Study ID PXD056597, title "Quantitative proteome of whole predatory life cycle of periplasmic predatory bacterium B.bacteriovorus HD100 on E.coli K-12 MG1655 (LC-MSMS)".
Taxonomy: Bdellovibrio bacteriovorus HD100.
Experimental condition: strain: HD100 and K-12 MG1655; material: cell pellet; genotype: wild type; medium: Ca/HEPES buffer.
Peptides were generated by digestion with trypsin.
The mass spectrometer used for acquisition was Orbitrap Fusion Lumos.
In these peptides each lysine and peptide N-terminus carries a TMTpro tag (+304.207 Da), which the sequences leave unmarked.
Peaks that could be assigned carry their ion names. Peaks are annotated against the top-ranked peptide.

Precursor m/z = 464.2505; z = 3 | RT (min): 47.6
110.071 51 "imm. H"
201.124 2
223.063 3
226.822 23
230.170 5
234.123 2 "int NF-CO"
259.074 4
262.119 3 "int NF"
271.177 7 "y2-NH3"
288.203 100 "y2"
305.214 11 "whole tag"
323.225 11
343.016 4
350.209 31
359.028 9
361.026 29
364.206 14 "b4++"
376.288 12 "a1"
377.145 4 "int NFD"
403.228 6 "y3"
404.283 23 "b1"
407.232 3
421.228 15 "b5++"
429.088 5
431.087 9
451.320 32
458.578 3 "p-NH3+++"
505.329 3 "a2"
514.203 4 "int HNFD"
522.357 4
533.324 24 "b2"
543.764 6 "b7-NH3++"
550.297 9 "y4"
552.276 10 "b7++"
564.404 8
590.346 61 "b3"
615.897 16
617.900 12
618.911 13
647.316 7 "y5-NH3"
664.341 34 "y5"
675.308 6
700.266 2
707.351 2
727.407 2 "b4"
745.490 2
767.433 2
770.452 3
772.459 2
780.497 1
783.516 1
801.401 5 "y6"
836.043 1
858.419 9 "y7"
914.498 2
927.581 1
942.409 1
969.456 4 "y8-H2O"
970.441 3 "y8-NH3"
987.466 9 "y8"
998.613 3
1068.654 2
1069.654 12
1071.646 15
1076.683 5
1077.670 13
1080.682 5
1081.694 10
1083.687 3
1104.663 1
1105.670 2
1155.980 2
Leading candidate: VEGHNFDIR 0.99
Modified residues: only the fixed ones
Formula: C55[13C]7H96N16[15N]2O18
Theoretical neutral mass: 1389.7326 Da
Mass error: -2.1 ppm
Intensity explained: 58%
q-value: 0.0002
Protein: Protein translocase subunit SecA (secA, Q6MR29)
Protein positions: 621-629
Neutral mass: 1389.730 Da